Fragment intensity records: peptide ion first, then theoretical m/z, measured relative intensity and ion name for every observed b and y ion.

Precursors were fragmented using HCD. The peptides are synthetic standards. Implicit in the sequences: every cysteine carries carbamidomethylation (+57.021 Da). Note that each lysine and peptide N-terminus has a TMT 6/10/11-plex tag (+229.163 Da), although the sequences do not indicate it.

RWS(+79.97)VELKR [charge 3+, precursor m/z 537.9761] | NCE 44
175.1190	999	y1
193.6393	130	b1^2
266.6920	50	y2^2
323.2341	310	y3^2
386.2713	310	b1
387.7554	50	y4^2
437.2896	80	y5^2
532.3768	30	y2
572.3506	30	b2
645.4609	50	y3

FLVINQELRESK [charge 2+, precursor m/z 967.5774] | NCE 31
376.2757	350	y1
377.2386	659	b1
463.3078	330	y2
490.3227	779	b2
589.3911	999	b3
592.3503	220	y3
616.8434	60	y8^2
671.9059	100	b9^2
673.3855	100	y9^2
702.4752	410	b4
722.9197	90	y10^2
736.4271	160	b10^2
748.4515	130	y4
779.4617	140	y11^2
779.9432	180	b11^2
816.5181	170	b5
861.5355	569	y5
944.5767	170	b6
990.5781	180	y6
1073.6193	410	b7
1118.6367	180	y7
1186.7034	100	b8
1232.6797	559	y8
1342.8044	120	b9
1345.7637	659	y9
1444.8322	470	y10
1471.8470	130	b10
1557.9161	310	y11
1558.8790	260	b11

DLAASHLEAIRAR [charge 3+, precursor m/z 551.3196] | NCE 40
175.1190	809	y1
246.1561	126	y2
293.6928	240	y5^2
345.1971	708	b1
402.2572	38	y3
412.7268	367	b6^2
414.7561	101	y7^2
458.2812	240	b2
469.2689	63	b7^2
483.2856	101	y8^2
515.3412	51	y4
526.8016	139	y9^2
529.3184	493	b3
533.7902	101	b8^2
562.3202	63	y10^2
586.3784	190	y5
597.8387	101	y11^2
600.3555	632	b4
654.3807	341	y12^2
687.3875	999	b5
703.9013	101	b11^2
715.4210	266	y6
739.4199	76	b12^2
824.4464	63	b6
828.5050	164	y7
965.5639	63	y8

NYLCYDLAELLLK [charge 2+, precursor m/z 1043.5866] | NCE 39
344.2131	669	b1
376.2757	719	y1
489.3598	470	y2
507.2765	719	b2
602.4438	300	y3
620.3605	519	b3
715.5280	250	y4
780.3912	410	b4
844.5705	190	y5
915.6076	180	y6
943.4545	110	b5
1028.6917	220	y7
1058.4814	999	b6
1143.7186	80	y8
1171.5656	310	b7
1242.6027	280	b8
1306.7820	90	y9
1371.6453	440	b9
1466.8126	110	y10
1484.7292	180	b10
1579.8967	60	y11
1597.8134	100	b11
1710.8975	30	b12
1742.9600	20	y12

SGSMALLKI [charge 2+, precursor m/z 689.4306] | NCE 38
132.1019	30	y1
317.2022	310	b1
374.2237	150	b2
461.2557	280	b3
489.3598	639	y2
592.2962	410	b4
602.4438	470	y3
623.8833	999	b8^2
663.3333	809	b5
715.5280	290	y4
776.4174	819	b6
786.5651	290	y5
889.5015	609	b7
917.6055	100	y6
1004.6376	70	y7
1061.6591	210	y8

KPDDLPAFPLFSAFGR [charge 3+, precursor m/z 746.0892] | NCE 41
175.1190	60	y1
232.1404	20	y2
294.2177	60	b1^2
379.2088	20	y3
400.2575	210	b3^2
447.7452	10	y8^2
450.2459	30	y4
457.7710	999	b4^2
514.3130	190	b5^2
537.2780	80	y5
562.8394	180	b6^2
587.4281	150	b1
598.3580	200	b7^2
671.8922	70	b8^2
684.3464	140	y6
797.4304	80	y7
799.5078	30	b3
894.4832	270	y8
914.5347	160	b4
1027.6188	40	b5
1041.5516	60	y9
1112.5887	40	y10
1195.7087	20	b7
1209.6415	90	y11
1322.7256	40	y12
1437.7526	10	y13
1649.8323	20	y15

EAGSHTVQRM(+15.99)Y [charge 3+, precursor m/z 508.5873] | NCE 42
182.0812	40	y1
356.1848	160	b5^2
359.2128	170	b1
406.7086	130	b6^2
430.2499	180	b2
456.2429	30	b7^2
487.2714	519	b3
520.2722	30	b8^2
574.3034	999	b4
613.2762	70	y4
711.3623	60	b5
712.3447	80	y5
813.3923	80	y6